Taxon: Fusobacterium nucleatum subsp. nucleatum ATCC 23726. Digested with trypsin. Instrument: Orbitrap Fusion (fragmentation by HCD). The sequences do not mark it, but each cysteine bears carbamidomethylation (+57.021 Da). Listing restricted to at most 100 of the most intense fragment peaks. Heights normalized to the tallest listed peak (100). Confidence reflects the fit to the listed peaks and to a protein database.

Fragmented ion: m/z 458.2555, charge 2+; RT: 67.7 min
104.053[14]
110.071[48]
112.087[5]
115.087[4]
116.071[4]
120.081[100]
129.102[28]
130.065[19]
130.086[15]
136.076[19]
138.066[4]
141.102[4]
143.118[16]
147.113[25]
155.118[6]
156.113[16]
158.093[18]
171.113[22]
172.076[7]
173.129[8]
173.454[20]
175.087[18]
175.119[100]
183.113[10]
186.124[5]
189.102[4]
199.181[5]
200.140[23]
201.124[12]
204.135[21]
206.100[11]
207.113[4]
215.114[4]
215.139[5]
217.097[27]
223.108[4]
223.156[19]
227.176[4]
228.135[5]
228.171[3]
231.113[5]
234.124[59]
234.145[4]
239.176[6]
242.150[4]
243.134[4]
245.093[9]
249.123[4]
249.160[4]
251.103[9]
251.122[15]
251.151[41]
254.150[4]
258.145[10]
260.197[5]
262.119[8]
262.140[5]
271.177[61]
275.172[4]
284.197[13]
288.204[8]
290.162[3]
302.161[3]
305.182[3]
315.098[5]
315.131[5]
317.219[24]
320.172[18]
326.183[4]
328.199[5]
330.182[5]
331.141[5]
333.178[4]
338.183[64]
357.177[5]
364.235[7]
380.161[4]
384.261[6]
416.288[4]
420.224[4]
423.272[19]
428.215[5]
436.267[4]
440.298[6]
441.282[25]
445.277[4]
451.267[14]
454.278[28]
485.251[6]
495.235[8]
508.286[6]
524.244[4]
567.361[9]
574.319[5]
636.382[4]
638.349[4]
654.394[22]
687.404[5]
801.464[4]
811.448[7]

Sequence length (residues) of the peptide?
A total of 8 residues.

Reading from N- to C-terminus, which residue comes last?
Residue: lysine (K).

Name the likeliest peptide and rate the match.
* NFSLHLGK 99%

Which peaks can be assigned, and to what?
147.113 → y1
204.135 → y2
317.219 → y3
454.278 → y4
567.361 → y5
654.394 → y6
801.464 → y7
262.119 → b2
129.102 → y1-H2O
130.086 → y1-NH3
186.124 → y2-H2O
436.267 → y4-H2O
636.382 → y6-H2O
245.093 → b2-NH3
331.141 → b3-H2O
234.124 → a2
320.172 → int. SLH-H2O
338.183 → int. SLH
364.235 → int. LHL
451.267 → int. SLHL
485.251 → int. FSLH
110.071 → imm. H
120.081 → imm. F

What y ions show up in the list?
y1, y2, y3, y4, y5, y6 and y7.

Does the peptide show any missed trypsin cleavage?
Missed sites: 0.

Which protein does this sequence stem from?
Endonuclease GajA/Old nuclease/RecF-like AAA domain-containing protein (HMPREF0397_1965, D5RFI0), residues 72 to 79.

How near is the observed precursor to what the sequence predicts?
From the calculated m/z, 458.2560, an error of -1.0 ppm follows.